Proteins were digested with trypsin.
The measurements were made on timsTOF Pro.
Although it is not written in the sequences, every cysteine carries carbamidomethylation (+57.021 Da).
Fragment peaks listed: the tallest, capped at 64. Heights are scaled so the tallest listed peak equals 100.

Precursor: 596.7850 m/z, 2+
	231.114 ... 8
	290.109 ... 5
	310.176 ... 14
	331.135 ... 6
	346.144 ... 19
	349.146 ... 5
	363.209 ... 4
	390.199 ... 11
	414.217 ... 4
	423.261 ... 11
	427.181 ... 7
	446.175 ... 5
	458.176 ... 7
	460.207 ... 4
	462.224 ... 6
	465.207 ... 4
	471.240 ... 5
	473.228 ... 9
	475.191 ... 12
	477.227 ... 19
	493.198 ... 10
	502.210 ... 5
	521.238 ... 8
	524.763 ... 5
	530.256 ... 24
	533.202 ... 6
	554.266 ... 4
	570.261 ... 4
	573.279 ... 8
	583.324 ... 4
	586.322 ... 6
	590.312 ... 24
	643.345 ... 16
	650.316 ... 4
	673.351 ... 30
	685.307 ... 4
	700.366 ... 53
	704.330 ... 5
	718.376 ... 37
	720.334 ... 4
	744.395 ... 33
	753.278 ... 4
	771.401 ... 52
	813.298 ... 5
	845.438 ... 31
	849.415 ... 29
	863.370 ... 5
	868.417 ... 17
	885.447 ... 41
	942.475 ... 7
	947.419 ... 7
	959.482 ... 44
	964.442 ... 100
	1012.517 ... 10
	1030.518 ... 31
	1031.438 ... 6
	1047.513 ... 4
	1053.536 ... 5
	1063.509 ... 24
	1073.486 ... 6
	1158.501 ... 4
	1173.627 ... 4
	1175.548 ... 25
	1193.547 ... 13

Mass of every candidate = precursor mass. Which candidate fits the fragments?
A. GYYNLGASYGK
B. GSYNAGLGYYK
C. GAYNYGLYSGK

B, i.e. GSYNAGLGYYK. Ion matches (b and y): 0 for A, 9 for B and 0 for C.

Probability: 99%
Fragment annotation: 290.109 is b(3)-H2O; 310.176 is y(2); 465.207 is a(5); 475.191 is b(5)-H2O; 493.198 is b(5); 524.763 is y(9)++; 530.256 is y(4); 533.202 is b(6)-NH3; 643.345 is y(5); 700.366 is y(6); 720.334 is b(8); 771.401 is y(7); 868.417 is y(8)-NH3; 885.447 is y(8)
Another precursor seems to contribute: MVDMQLSNEK/2 at m/z 597.78, with 231.114 is b(2); 346.144 is b(3); 390.199 is y(3); 477.227 is y(4); 590.312 is y(5); 718.376 is y(6); 849.415 is y(7); 964.442 is y(8); 1063.509 is y(9)